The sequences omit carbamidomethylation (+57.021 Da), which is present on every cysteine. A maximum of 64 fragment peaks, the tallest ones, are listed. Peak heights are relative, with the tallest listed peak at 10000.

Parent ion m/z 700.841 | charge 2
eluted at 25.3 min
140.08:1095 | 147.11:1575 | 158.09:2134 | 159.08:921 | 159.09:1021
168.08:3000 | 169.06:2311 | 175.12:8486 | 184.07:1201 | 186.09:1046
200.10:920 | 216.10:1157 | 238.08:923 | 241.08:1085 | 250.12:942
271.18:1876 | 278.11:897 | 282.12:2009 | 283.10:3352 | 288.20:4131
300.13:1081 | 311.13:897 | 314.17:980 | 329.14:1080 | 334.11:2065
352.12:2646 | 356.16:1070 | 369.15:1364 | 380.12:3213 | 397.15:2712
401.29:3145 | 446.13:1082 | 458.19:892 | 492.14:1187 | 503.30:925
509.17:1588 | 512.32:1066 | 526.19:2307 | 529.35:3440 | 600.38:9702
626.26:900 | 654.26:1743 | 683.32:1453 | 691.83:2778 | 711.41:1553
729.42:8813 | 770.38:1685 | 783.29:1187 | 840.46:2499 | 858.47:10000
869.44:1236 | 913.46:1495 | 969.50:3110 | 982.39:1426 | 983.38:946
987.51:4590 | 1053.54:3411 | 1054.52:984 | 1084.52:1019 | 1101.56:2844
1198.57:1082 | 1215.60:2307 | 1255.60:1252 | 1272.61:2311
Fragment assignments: 175.12 = y1, 288.20 = y2, 401.29 = y3, 529.35 = y4, 600.38 = y5, 729.42 = y6, 858.47 = y7, 987.51 = y8, 1101.56 = y9, 1215.60 = y10, 1272.61 = y11, 186.09 = b2, 300.13 = b3, 271.18 = y2-NH3, 512.32 = y4-NH3, 711.41 = y6-H2O, 840.46 = y7-H2O, 969.50 = y8-H2O, 1084.52 = y9-NH3, 1198.57 = y10-NH3, 1255.60 = y11-NH3, 168.08 = b2-H2O, 169.06 = b2-NH3, 282.12 = b3-H2O, 283.10 = b3-NH3, 397.15 = b4-NH3, 526.19 = b5-NH3, 783.29 = b7-H2O, 982.39 = b9-H2O, 983.38 = b9-NH3, 158.09 = a2, 691.83 = precursor-H2O++, 200.10 = internal AQ, 311.13 = internal EAQ-H2O, 329.14 = internal EAQ, 458.19 = internal EEAQ
Top hit: QGNNEEEAQILR
Conf.: high, 99%
Other possibilities: -
Modified residues: none
Monoisotopic mass: 1399.6692 Da
Matched intensity: 72%
From protein: Eukaryotic translation initiation factor 3 subunit L (MMYC01_207783, A0A175VRR6)
Measured neutral mass: 1399.667 Da
Order not fixed by the main ion series: none

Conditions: Species sampled: Madurella mycetomatis. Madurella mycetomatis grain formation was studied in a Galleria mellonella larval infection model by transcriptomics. Recorded for this sample: strain: MM55; material: mycelia; treatment: iron limitation; time: 7 days; medium: iron-deplete yeast nitrogen base with glucose and glutamine, pH 6.5; extract: SDS lysate, FASP tryptic digest. Digestion of the proteins employed trypsin. Spectra were acquired by HCD fragmentation; the instrument was Q Exactive.